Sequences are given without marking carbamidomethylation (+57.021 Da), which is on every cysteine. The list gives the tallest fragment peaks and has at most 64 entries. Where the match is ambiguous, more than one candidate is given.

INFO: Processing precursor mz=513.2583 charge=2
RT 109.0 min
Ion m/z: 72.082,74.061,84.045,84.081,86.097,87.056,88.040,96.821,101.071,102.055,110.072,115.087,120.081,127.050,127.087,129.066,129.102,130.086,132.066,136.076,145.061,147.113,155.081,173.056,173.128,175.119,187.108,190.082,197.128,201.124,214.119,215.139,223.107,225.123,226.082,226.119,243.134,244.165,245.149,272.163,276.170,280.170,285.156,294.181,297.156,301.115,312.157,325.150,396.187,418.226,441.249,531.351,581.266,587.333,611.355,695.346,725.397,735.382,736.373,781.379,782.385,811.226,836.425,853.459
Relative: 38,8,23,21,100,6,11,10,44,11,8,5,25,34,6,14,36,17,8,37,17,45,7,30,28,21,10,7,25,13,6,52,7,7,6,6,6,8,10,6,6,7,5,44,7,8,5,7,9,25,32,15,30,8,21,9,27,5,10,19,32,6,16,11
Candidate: GDQNVAFFK (confident, 99%)
Mods: none | Formula: C47H68N12O14 | Calculated mass: 1024.4978 Da | Intensity explained: 42% | Bond coverage: 6 of 8 | Measured neutral mass: 1024.502 Da | Cleavage: one end was not made by the enzyme
Peak annotations: immonium V (72.08), immonium Q-17 (84.05), immonium K-17 (84.08), immonium N (87.06), immonium D (88.04), immonium Q (101.07), immonium F (120.08), y1-18 (129.10), y1-17 (130.09), a2 (145.06), y1 (147.11), b2 (173.06), y2-18 (276.17), int. NVA (285.16), y2 (294.18), b3 (301.12), y3 (441.25), y5 (611.36), y6 (725.40), y7-17 (836.43), y7 (853.46)

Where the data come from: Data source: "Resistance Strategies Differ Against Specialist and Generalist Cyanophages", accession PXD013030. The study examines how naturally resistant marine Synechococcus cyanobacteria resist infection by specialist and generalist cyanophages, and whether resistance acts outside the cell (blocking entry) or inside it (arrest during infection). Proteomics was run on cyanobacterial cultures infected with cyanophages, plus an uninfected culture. The sample: organism: Synechococcus; treatment: uninfected. The digestion used trypsin. Data were collected with HCD fragmentation on Q Exactive.